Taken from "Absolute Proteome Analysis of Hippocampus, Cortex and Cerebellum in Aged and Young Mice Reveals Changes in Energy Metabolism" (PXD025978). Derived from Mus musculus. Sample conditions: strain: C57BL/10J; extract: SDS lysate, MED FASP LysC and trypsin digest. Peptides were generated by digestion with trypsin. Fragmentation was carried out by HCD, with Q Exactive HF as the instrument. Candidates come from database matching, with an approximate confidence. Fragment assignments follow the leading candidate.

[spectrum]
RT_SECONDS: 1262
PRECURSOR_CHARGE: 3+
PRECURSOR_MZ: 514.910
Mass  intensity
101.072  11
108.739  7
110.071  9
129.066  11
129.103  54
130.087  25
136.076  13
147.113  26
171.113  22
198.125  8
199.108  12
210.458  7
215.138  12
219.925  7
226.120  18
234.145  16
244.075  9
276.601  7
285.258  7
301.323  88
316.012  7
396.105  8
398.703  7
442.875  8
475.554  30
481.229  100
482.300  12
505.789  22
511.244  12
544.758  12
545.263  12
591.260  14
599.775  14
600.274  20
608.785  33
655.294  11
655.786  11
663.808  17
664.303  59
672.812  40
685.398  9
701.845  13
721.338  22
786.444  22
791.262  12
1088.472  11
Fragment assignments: y1 +K = 147.11 | y2 +S = 234.15 | y6(2+) = 398.70 | y8(2+) +YE = 544.76 | y9(2+) +Q = 608.79 | y10(2+) +Q = 672.81 | y11(2+) +P = 721.34 | y11(3+) = 481.23 | b2 +TP = 199.11 | b10(2+) = 655.29 | y1-H2O = 129.10 | y1-NH3 = 130.09 | y9-H2O(2+) = 599.78 | y10-H2O(2+) = 663.81 | y10-NH3(2+) = 664.30 | b5-H2O = 600.27 | a2 = 171.11 | immonium Q = 101.07 | immonium Y = 136.08 | y8(2+) M+1 = 545.26
Likeliest peptide: TPQQYEREYNSK (confident, 99%)
PTMs: none | Calculated monoisotopic mass: 1541.7110 Da | Explained intensity: 58% | Cleavages seen: 7 of 11 | Organism: Mus musculus | Observed mass: 1541.708 Da